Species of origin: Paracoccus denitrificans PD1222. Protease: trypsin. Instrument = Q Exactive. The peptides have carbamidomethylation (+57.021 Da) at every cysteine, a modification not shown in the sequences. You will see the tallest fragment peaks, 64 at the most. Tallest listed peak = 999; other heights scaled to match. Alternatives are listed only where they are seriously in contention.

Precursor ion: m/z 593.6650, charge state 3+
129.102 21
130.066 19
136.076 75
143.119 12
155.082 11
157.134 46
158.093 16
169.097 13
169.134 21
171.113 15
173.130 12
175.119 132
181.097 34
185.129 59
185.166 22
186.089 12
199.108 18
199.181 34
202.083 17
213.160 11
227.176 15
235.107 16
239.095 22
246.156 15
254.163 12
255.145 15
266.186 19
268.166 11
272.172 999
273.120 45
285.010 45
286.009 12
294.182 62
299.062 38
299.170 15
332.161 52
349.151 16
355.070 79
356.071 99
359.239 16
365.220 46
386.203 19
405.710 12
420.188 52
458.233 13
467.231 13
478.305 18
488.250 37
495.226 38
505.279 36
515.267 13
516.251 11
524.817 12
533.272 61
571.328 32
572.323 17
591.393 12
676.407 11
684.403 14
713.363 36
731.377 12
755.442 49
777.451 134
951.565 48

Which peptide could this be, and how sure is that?
FSNALPTPPVALIADPR, 99%

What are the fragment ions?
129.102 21 ?
130.066 19 ?
136.076 75 ?
143.119 12 int. VA-CO
155.082 11 ?
157.134 46 int. AL-CO
158.093 16 y1-NH3
169.097 13 ?
169.134 21 ?
171.113 15 int. VA
173.130 12 ?
175.119 132 y1
181.097 34 int. PT-H2O
185.129 59 int. AL
185.166 22 ?
186.089 12 int. NA
199.108 18 int. PT
199.181 34 int. LI-CO
202.083 17 int. SN
213.160 11 ?
227.176 15 int. LI
235.107 16 b2
239.095 22 ?
246.156 15 ?
254.163 12 y2-H2O
255.145 15 y2-NH3
266.186 19 ?
268.166 11 int. PVA
272.172 999 y2
273.120 45 int. SNA
285.010 45 ?
286.009 12 ?
294.182 62 int. PPV
299.062 38 ?
299.170 15 int. NAL
332.161 52 ?
349.151 16 b3
355.070 79 ?
356.071 99 ?
359.239 16 ?
365.220 46 int. PPVA
386.203 19 int. SNAL
405.710 12 ?
420.188 52 b4
458.233 13 y4
467.231 13 ?
478.305 18 int. PPVAL
488.250 37 ?
495.226 38 ?
505.279 36 a5
515.267 13 b5-H2O
516.251 11 b5-NH3
524.817 12 y10++
533.272 61 b5
571.328 32 ?
572.323 17 ?
591.393 12 ?
676.407 11 ?
684.403 14 y6
713.363 36 b7-H2O
731.377 12 b7
755.442 49 y7
777.451 134 ?
951.565 48 y9

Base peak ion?
The m/z 272.172 peak is y2, meaning the last 2 residues (PR), charge 1+.

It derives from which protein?
Sel1 domain protein repeat-containing protein (Pden_4745, A1BBB2), residues 315 to 331.

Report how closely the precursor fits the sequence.
The expected m/z is 593.6648, making the error +0.3 ppm.